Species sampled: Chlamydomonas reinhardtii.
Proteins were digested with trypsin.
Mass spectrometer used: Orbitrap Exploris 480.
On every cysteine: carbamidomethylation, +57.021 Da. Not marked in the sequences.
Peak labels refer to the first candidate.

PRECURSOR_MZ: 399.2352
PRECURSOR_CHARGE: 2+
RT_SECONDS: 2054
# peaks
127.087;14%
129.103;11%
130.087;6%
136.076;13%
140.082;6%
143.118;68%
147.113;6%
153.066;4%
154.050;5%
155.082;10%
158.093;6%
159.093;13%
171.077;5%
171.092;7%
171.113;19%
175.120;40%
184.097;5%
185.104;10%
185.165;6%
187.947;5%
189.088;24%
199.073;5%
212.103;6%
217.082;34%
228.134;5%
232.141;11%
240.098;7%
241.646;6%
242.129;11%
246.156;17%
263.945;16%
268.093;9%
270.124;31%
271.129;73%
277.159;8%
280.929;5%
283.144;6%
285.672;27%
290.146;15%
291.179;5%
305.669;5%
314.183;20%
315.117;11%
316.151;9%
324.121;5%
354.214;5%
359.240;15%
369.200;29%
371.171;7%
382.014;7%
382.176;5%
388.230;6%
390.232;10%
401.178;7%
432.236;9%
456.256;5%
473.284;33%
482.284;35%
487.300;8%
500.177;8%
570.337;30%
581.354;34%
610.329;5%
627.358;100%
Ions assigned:
127.087,int(GP-CO)
143.118,a2
155.082,int(GP)
158.093,y1-NH3
171.113,b2
175.120,y1
212.103,int(PN)
228.134,b3
246.156,y2
277.159,y5-NH3 2+
285.672,y5 2+
305.669,y6-NH3 2+
314.183,y6 2+
359.240,y3
390.232,precursor-H2O 2+
456.256,y4-NH3
473.284,y4
570.337,y5
610.329,y6-NH3
627.358,y6
Putative peptide: GLGPNIAR (firm)
Modifications: none | Elemental formula: C34H60N12O10 | Backbone bonds with an ion: 6 of 7 | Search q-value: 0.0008 | Species: Chlamydomonas reinhardtii | Precursor neutral mass: 796.456 Da